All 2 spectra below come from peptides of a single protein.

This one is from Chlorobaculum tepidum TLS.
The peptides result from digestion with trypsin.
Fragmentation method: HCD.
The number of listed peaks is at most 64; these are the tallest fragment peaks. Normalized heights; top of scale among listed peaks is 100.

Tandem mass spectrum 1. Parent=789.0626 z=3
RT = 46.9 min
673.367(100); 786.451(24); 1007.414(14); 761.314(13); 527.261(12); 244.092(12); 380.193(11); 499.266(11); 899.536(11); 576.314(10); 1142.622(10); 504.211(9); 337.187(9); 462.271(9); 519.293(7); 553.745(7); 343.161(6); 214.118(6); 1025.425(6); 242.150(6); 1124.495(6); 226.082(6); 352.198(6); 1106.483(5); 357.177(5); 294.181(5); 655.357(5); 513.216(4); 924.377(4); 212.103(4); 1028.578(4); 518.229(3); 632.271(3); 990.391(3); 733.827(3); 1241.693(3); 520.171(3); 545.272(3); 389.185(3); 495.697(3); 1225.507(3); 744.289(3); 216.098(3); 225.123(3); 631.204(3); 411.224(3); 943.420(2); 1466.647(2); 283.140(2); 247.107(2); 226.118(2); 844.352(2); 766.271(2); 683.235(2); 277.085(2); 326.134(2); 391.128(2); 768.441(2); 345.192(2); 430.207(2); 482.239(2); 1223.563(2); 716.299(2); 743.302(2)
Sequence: LQM[Oxidation]ENEYTVVNEIIPGGPAFK
Certainty: 99%
Competing matches: none found
Ion assignments:
internal PGG 212.103
internal VN 214.118
internal EN-CO 216.098
b2-NH3 225.123
internal EN-H2O 226.082
internal GPA 226.118
b2 242.150
internal EN 244.092
internal M[Oxidation]E 277.085
internal GGPA 283.140
y2 294.181
y7++ 337.187
internal VNE 343.161
internal NEI 357.177
internal PGGPA 380.193
b3 389.185
internal M[Oxidation]EN 391.128
y4 462.271
b4 518.229
y5 519.293
internal M[Oxidation]ENE 520.171
internal PGGPAF 527.261
y6 576.314
b5 632.271
y7 673.367
b6-H2O 743.302
b6-NH3 744.289
b6 761.314
y8 786.451
y9 899.536
b7 924.377
b8-H2O 1007.414
b8 1025.425
y10 1028.578
b9-H2O 1106.483
b9 1124.495
y11 1142.622
b10 1223.563
y12 1241.693
b12 1466.647

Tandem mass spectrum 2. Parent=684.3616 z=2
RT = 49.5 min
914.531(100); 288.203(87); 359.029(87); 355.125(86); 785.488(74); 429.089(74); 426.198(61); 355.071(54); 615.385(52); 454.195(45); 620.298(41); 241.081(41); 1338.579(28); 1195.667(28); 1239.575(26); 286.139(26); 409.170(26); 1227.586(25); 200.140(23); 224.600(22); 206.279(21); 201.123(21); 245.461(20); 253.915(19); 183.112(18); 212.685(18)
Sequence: [Gln->pyro-Glu]-QENVEGIIVDLR
Certainty: 99%
Competing matches: none found
Ion assignments:
b2 241.081
internal VEG 286.139
y2 288.203
b3 355.125
a4 426.198
b4 454.195
y5 615.385
y7 785.488
y8 914.531

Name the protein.
Carboxyl-terminal protease (prc, Q8KDJ6).

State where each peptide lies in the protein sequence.
LQMENEYTVVNEIIPGGPAFK (233-253), QENVEGIIVDLR (379-390).

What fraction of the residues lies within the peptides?
5% of the sequence (33 out of 675 residues).